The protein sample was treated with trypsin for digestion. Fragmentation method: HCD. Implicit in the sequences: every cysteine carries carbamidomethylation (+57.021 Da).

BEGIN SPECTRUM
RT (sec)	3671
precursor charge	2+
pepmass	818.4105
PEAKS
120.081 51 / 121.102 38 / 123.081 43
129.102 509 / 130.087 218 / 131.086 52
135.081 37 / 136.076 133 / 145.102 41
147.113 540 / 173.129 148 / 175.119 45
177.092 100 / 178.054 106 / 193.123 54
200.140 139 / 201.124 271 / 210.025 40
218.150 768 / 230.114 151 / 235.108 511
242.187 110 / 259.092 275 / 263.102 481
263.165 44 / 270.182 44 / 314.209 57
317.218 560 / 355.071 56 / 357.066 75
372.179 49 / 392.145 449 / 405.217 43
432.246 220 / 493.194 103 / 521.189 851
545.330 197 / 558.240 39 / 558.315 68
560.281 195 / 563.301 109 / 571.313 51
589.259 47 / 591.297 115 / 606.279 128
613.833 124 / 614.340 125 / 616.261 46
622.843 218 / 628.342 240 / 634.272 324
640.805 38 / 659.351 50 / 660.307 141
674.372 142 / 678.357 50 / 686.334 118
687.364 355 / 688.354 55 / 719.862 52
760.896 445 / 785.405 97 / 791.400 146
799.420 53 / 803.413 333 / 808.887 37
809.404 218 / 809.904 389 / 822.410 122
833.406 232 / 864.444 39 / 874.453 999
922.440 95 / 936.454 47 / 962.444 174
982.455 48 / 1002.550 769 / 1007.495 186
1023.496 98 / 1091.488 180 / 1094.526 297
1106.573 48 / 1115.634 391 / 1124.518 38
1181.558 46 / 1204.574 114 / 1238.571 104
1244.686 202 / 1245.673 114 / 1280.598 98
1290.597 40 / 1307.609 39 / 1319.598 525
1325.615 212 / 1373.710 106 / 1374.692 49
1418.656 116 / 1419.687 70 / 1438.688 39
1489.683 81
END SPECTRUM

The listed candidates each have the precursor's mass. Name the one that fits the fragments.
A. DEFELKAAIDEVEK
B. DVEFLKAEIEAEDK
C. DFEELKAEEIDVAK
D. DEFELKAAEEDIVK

The answer is C. How many b and y ions match? 14 for A, 4 for B, 27 for C and 14 for D.

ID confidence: firm, 99%
Interpreted peaks: 120.081 (imm F); 129.102 (y1-H2O); 130.087 (y1-NH3); 147.113 (y1); 200.140 (y2-H2O); 201.124 (y2-NH3); 218.150 (y2); 235.108 (a2); 242.187 (internal-LK); 259.092 (internal-EE); 263.102 (b2); 317.218 (y3); 372.179 (internal-EEL); 392.145 (b3); 432.246 (y4); 493.194 (a4); 521.189 (b4); 545.330 (y5); 558.315 (y10++); 606.279 (a5); 613.833 (y11-H2O++); 614.340 (y11-H2O++ 13C); 616.261 (b5-H2O); 622.843 (y11++); 634.272 (b5); 660.307 (b11++); 674.372 (y6); 678.357 (y12-H2O++); 687.364 (y12++); 760.896 (y13++); 785.405 (y7-H2O); 803.413 (y7); 809.404 (precursor-H2O++); 809.904 (precursor-NH3++); 833.406 (b7); 874.453 (y8); 962.444 (b8); 1002.550 (y9); 1091.488 (b9); 1115.634 (y10); 1204.574 (b10); 1244.686 (y11); 1319.598 (b11); 1373.710 (y12); 1418.656 (b12)